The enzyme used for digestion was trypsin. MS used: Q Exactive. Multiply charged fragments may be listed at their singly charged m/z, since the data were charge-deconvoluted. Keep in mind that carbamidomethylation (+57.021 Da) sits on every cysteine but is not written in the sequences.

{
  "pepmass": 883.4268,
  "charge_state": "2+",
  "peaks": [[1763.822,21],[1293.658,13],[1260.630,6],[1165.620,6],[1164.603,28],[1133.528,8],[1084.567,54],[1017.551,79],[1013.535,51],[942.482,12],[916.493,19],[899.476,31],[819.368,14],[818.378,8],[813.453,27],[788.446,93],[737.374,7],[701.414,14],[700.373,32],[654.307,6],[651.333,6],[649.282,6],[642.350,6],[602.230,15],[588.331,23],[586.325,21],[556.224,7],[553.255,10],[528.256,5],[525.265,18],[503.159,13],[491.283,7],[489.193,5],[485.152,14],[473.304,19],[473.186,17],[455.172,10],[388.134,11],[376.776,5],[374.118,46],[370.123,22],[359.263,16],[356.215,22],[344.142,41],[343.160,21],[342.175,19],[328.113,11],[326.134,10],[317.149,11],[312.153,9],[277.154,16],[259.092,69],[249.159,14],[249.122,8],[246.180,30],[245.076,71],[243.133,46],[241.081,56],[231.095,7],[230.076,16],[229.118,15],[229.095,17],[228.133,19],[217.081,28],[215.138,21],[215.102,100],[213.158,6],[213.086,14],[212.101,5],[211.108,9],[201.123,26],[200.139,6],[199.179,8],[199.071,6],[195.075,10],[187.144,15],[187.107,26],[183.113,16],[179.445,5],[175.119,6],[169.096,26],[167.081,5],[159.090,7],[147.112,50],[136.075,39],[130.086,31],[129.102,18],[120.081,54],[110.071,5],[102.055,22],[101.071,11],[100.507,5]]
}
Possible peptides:
1. VDEEEFTQSLDNLVK, very strong
Modified residues: none | Calculated monoisotopic mass: 1764.8418 Da | Mass error: -1.5 ppm | Share of listed intensity explained: 43% | Cleavages seen: 12 of 14 | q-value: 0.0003 | Precursor neutral mass: 1764.839 Da
Explained peaks: immonium Q (101.071) | immonium E (102.055) | immonium F (120.081) | y1-H2O+ (129.102) | y1-NH3+ (130.086) | y1+ (147.112) | a2+ (187.107) | b2+ (215.102) | y2+ (246.180) | b3-H2O+ (326.134) | internal-LDN (343.160) | b3+ (344.142) | y3+ (359.263) | internal-EEE-H2O (370.123) | internal-DEE (374.118) | internal-EEE (388.134) | b4-H2O+ (455.172) | b4+ (473.186) | y4+ (473.304) | internal-DEEE (503.159) | y5+ (588.331) | b5+ (602.230) | y6+ (701.414) | y7+ (788.446) | y8-NH3+ (899.476) | y9+ (1017.551) | y11+ (1293.658)